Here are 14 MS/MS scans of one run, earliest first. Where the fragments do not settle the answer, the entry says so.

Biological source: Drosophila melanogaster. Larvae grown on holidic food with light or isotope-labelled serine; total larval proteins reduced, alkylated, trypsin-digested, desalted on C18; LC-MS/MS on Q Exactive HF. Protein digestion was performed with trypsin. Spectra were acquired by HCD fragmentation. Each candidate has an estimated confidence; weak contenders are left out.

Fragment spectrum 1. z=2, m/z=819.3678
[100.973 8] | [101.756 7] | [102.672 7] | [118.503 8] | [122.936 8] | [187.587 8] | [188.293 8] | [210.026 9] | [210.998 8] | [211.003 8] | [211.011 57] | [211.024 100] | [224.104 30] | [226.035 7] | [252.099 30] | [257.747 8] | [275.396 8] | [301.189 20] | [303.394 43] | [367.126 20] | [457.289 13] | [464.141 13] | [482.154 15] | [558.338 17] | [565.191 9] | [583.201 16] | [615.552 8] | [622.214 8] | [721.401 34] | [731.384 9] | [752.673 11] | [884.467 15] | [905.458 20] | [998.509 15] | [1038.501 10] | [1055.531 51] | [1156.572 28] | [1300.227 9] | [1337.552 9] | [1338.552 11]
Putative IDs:
  D(-h2o)GPDDTGNYYTRPGK (60%)
  DGPD(-h2o)DTGNYYTRPGK (20%)
  DGPDD(-h2o)TGNYYTRPGK (10%)
The peaks do not settle the modification site.
Assigned peaks, taking the likeliest candidate:
1055.53 y9
721.40 y6
252.10 b3
224.10 a3
1156.57 y10
367.13 b4
301.19 y3
558.34 y5
583.20 b6
482.15 b5
998.51 y8
884.47 y7
464.14 b5-H2O
457.29 y4
1338.55 b12 isotope
1038.50 y9-NH3
1337.55 b12
565.19 b6-H2O
622.21 b7-H2O

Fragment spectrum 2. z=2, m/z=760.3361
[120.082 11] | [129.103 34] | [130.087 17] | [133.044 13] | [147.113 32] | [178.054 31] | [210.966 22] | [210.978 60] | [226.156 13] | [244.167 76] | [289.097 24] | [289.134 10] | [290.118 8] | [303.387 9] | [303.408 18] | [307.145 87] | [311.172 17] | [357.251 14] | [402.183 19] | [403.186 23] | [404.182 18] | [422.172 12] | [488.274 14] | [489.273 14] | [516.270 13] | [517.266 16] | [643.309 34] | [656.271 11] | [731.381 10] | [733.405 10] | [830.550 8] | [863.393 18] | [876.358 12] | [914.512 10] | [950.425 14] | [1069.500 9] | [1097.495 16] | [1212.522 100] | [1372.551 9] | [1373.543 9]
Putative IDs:
  LEREDGYSFDC(cam)K via the M+1 peak (99%)
Assigned peaks:
1212.52 b10
307.15 y2
129.10 y1-H2O
643.31 b5
147.11 y1
863.39 b7
130.09 y1-NH3
1097.50 b9
950.43 b8
133.04 C(cam) immonium
422.17 y3
876.36 y7
120.08 F immonium
656.27 y5
289.13 y2-H2O
1069.50 a9
1373.54 b11 isotope
1372.55 b11
290.12 y2-NH3

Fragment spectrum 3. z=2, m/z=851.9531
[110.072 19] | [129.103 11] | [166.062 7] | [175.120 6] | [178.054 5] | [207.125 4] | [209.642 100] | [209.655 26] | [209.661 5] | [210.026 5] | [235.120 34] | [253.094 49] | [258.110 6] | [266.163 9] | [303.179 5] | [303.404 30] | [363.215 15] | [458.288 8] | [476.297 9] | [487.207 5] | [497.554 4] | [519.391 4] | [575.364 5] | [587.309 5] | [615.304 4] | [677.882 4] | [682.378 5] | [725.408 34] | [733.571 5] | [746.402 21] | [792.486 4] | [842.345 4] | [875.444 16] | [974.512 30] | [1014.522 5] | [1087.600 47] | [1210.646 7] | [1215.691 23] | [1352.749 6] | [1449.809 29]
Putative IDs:
  HDPHKLVEGC(cam)LIAGR via the M+1 peak (99%)
Assigned peaks:
253.09 b2
1087.60 y10
725.41 y13++
235.12 internal-PH
974.51 y9
1449.81 y13
1215.69 y11
746.40 y7
110.07 H immonium
875.44 y8
363.22 internal-PHK
266.16 internal-HK
476.30 internal-PHKL
1352.75 y12
175.12 y1
303.18 y3
487.21 b4
587.31 a5
615.30 b5
207.13 internal-PH-CO

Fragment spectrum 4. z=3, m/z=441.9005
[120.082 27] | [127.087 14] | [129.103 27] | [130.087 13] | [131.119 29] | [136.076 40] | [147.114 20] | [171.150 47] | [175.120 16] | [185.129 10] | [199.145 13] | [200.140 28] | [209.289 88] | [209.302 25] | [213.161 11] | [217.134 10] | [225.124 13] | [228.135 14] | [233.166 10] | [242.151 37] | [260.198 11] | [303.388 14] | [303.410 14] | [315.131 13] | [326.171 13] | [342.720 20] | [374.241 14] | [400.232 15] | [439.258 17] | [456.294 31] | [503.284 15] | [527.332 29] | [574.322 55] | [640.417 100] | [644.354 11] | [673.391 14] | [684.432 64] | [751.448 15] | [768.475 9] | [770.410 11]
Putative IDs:
  NIAMGYVAENLK via the M+1 peak (99%)
Assigned peaks:
574.32 y5
136.08 Y immonium
200.14 a2
129.10 y1-H2O
147.11 y1
503.28 y4
673.39 y6
228.14 b2
374.24 y3
315.13 internal-AEN
130.09 y1-NH3
260.20 y2

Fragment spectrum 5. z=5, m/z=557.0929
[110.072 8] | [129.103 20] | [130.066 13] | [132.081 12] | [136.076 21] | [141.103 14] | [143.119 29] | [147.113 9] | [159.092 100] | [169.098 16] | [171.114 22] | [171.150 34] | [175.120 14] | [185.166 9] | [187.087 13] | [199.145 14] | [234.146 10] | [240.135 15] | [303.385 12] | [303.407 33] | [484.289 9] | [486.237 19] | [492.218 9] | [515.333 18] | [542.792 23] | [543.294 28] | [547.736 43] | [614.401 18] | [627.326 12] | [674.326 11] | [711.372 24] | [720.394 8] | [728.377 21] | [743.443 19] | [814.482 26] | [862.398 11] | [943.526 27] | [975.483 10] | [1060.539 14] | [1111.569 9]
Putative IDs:
  VVYKETPENLWPAAAYNVNHHLSK via the M+1 peak (90%)
Assigned peaks:
159.09 W immonium
171.15 a2
711.37 y13++
136.08 Y immonium
129.10 y1-H2O
240.14 internal-PAA
1060.54 b9
199.15 b2
627.33 y11++
234.15 y2
1111.57 y9
147.11 y1
484.29 y4
110.07 H immonium
720.39 b6

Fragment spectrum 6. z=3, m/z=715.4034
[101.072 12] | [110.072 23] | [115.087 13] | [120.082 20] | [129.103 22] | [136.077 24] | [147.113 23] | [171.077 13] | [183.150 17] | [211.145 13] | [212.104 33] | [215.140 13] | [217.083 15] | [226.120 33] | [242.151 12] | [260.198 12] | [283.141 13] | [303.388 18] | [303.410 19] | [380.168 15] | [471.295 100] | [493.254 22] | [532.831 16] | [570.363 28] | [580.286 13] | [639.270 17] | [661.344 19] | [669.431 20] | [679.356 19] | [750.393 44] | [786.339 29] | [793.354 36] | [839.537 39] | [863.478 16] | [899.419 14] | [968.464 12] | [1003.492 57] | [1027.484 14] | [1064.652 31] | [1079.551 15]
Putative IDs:
  GAHNISVAIDTPQGLVVPNIK via the M+1 peak (99%)
Assigned peaks:
471.30 y4
750.39 b8
839.54 y8
212.10 internal-PN
226.12 internal-PQ
1064.65 y10
570.36 y5
147.11 y1
110.07 H immonium
493.25 b5
129.10 y1-H2O
669.43 y6
661.34 b7-H2O
679.36 b7
863.48 b9
532.83 y10++
217.08 internal-DT
380.17 b4
1079.55 b11
580.29 b6
283.14 internal-PQG
101.07 a2
260.20 y2

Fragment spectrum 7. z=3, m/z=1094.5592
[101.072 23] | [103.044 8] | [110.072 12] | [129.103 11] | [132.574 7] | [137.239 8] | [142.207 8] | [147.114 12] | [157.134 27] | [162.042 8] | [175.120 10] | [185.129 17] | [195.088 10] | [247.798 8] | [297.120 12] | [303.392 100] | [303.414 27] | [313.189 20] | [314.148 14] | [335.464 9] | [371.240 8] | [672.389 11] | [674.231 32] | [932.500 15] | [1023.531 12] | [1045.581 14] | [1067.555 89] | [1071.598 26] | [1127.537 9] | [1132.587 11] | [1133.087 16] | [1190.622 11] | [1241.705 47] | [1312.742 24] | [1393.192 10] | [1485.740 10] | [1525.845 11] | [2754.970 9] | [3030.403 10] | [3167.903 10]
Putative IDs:
  AIQGQYDQLGGSSQAHNGGVAPVLNFASAAPVR via the M+1 peak (70%)
  AIQGQYDQLGGSSQAHN(deam)GGVAPVLNFASAAPVR (15%)
A deamidated peptide is hard to tell from a heavier isotope of the unmodified one.
Assigned peaks, taking the likeliest candidate:
1241.71 y12
157.13 a2
1312.74 y13
101.07 Q immonium
313.19 b3
185.13 b2
1133.09 y24++ isotope
932.50 y9
314.15 internal-QGQ
1045.58 y10
1023.53 y21-NH3++
110.07 H immonium
1525.85 y16
1132.59 y24++
175.12 y1
371.24 y3

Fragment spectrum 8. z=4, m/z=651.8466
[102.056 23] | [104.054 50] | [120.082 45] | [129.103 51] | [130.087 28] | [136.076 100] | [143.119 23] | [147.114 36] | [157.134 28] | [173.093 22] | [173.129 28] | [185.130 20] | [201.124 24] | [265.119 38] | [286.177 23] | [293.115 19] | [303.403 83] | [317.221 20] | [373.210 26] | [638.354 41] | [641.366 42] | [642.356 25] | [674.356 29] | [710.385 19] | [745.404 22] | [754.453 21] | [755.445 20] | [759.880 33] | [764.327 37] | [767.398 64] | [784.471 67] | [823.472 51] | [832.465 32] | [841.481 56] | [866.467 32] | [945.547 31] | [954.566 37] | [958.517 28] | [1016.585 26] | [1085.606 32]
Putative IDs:
  LREELLSIMPTKDSLLNEENMK via the M+1 peak (90%)
Assigned peaks:
841.48 b7
823.47 b7-H2O
129.10 y1-H2O
104.05 M immonium
641.37 b5
764.33 y6
954.57 b8
147.11 y1
759.88 y13++
1085.61 b9
130.09 y1-NH3
642.36 b11++
102.06 E immonium
754.45 b6

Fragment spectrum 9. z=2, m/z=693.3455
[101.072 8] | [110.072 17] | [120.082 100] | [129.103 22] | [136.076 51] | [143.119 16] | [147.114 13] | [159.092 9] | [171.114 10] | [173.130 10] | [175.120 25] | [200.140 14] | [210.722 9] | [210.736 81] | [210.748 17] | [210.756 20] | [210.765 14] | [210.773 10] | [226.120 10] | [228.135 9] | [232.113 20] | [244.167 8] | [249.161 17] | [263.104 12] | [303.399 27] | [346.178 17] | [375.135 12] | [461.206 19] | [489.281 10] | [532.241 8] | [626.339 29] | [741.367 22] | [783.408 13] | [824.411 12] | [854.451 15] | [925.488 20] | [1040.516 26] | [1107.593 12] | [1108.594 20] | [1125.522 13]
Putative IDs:
  (fo)-GLFDALDHQSVR (70%)
Assigned peaks:
120.08 F immonium
626.34 y5
1040.52 y9
175.12 y1
741.37 y6
925.49 y8
461.21 b4
110.07 H immonium
346.18 b3
854.45 y7
171.11 a2
489.28 y4
101.07 Q immonium
532.24 b5

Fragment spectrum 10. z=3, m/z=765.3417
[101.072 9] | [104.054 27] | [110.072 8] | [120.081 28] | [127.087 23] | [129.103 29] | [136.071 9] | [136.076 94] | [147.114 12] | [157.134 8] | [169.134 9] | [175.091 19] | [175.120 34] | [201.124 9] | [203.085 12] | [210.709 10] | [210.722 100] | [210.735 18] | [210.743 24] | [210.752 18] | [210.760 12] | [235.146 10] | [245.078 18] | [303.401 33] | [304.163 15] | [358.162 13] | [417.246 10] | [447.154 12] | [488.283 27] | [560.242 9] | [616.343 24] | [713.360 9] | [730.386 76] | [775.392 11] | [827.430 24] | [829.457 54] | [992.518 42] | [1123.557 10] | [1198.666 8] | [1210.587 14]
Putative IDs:
  AMDEIFDTC(cam)SMYVNQAIER via the M+1 peak (99%)
Assigned peaks:
136.08 Y immonium
730.39 y6
829.46 y7
992.52 y8
175.12 y1
120.08 F immonium
488.28 y4
104.05 M immonium
616.34 y5
175.09 a2
245.08 internal-DE
304.16 y2
1210.59 y10
358.16 internal-DEI
447.15 b4
203.09 b2
1123.56 y9
417.25 y3
560.24 b5
101.07 Q immonium
713.36 y6-NH3

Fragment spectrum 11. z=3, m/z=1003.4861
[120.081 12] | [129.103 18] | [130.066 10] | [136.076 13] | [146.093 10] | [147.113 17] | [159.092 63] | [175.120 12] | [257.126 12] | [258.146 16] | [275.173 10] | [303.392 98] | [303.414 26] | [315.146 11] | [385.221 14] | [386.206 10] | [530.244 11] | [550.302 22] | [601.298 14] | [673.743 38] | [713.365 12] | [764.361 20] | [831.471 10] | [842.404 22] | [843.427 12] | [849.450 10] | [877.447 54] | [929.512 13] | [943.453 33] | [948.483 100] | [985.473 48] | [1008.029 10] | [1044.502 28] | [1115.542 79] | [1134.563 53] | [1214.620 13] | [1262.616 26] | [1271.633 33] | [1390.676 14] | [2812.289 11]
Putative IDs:
  SRIDEYLAWQQTNMGVATTEYFQQK via the M+1 peak (95%)
Assigned peaks:
948.48 b8
1115.54 y9
159.09 W immonium
877.45 b7
1134.56 b9
943.45 y7
1271.63 y11
1044.50 y8
1262.62 b10
842.40 y6
550.30 y4
764.36 b6
129.10 y1-H2O
147.11 y1
258.15 y2-NH3
601.30 b5
385.22 y3-H2O
1390.68 b11
1214.62 y10
136.08 Y immonium
257.13 internal-QQ
713.37 y5
120.08 F immonium
315.15 internal-WQ
386.21 y3-NH3
275.17 y2
849.45 a7

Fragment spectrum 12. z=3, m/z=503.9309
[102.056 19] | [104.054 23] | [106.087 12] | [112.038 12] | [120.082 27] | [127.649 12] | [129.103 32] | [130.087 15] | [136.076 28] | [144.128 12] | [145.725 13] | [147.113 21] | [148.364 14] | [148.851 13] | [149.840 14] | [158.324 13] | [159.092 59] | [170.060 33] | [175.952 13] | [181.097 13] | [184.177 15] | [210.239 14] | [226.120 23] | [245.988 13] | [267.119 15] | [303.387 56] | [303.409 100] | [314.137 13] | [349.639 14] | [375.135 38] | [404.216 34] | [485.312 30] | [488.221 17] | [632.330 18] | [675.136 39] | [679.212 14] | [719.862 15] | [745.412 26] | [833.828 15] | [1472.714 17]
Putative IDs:
  NEMIYLLEVGAEK via the M+1 peak (99%)
Assigned peaks:
375.14 b3
404.22 y4
129.10 y1-H2O
136.08 Y immonium
745.41 y7
104.05 M immonium
147.11 y1
102.06 E immonium
632.33 y6
488.22 b4
130.09 y1-NH3

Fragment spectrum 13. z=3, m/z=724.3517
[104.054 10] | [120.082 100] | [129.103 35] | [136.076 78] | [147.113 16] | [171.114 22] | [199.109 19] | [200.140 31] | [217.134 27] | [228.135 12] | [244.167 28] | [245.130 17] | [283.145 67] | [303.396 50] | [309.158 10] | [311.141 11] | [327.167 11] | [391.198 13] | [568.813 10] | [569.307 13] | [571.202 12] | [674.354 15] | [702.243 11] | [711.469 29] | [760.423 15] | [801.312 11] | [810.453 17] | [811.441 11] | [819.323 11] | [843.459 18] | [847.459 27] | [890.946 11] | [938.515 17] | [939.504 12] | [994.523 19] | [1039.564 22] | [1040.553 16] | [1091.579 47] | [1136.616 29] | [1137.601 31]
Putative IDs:
  EASADDMVFLPFSSGTTGLPK via the M+1 peak (90%)
Assigned peaks:
120.08 F immonium
1091.58 y11
129.10 y1-H2O
244.17 y2
847.46 y9
994.52 y10
147.11 y1
760.42 y8
571.20 b6-H2O
801.31 b8-H2O
702.24 b7-H2O
819.32 b8
104.05 M immonium

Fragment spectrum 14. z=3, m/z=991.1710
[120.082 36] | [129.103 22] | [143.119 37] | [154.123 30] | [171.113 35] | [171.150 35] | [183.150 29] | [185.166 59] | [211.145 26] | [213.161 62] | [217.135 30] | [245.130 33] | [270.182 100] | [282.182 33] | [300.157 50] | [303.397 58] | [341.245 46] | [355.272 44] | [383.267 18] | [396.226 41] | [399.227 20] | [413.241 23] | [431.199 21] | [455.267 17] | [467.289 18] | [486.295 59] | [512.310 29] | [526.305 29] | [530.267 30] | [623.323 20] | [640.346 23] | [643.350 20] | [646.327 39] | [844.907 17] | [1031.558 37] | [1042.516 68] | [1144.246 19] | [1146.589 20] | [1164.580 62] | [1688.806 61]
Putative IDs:
  VLGIEMPFPLANPDAC(cam)VDSGLKC(cam)PLEK via the M+1 peak (90%)
Assigned peaks:
270.18 b3
1042.52 y19++
213.16 b2
1164.58 y21++
1688.81 y15
185.17 a2
486.30 y4
300.16 internal-GIE
355.27 a4
396.23 internal-PLAN
646.33 y5
143.12 internal-LG-CO
1031.56 y9
120.08 F immonium
171.11 internal-LG
282.18 internal-PLA
245.13 internal-PF
217.14 internal-PF-CO
183.15 internal-PL-CO
526.31 internal-PFPLA
512.31 b5
211.15 internal-PL
413.24 internal-LGIE
640.35 internal-PFPLAN
129.10 y1-H2O
431.20 internal-GIEM
643.35 b6
1146.59 y10
383.27 b4
844.91 y15++
455.27 internal-PFPL